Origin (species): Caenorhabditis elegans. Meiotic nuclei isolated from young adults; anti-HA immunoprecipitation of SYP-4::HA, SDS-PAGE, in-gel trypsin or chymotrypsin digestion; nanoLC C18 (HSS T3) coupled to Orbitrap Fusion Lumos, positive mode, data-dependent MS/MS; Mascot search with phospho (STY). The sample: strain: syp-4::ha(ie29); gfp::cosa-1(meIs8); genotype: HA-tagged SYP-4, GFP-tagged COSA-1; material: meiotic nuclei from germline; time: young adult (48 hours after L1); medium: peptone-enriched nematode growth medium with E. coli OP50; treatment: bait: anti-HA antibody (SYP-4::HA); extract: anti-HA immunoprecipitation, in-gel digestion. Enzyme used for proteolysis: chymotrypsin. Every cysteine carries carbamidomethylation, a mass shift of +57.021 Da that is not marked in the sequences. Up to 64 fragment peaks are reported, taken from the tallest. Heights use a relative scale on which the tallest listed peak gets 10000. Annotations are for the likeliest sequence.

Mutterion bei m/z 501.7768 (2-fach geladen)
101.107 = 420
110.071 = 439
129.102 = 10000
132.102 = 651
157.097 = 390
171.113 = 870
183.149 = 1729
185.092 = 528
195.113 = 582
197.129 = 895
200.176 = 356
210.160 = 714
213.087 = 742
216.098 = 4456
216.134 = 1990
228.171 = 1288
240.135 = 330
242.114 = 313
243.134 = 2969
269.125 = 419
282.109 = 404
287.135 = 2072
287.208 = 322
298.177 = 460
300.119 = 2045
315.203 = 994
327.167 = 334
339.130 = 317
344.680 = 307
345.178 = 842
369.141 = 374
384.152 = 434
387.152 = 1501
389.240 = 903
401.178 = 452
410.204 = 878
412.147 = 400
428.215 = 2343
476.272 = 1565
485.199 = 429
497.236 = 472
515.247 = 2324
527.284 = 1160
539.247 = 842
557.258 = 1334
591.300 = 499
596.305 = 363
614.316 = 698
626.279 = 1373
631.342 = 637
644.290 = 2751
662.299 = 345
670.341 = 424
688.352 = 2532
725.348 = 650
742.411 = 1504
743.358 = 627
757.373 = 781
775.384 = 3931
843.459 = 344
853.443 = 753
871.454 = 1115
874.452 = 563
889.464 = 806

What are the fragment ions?
101.107 is a1; 132.102 is y1; 200.176 is a2; 210.160 is b2-H2O; 228.171 is b2; 243.134 is y2-H2O; 282.109 is int. SPD-H2O; 287.208 is a3; 298.177 is b3-NH3; 300.119 is int. SPD; 315.203 is b3; 327.167 is int. SKE-H2O; 344.680 is y6^2; 345.178 is int. SKE; 387.152 is int. SPDS; 389.240 is y3; 428.215 is int. PDSK; 476.272 is y4; 527.284 is b5; 557.258 is int. PDSKE; 591.300 is y5; 596.305 is b6-H2O; 614.316 is b6; 670.341 is y6-H2O; 688.352 is y6; 742.411 is b7; 757.373 is y7-H2O; 775.384 is y7; 843.459 is a8; 853.443 is b8-H2O; 871.454 is b8; 874.452 is y8

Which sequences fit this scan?
KVSPDSKEL (0.99)

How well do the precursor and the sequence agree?
The computed m/z is 501.7769; the error is therefore -0.3 ppm.

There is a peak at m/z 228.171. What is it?
m/z 228.171 is b2: the first 2 residues (KV), charge 1+.

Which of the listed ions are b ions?
b2, b3, b5, b6, b7 and b8.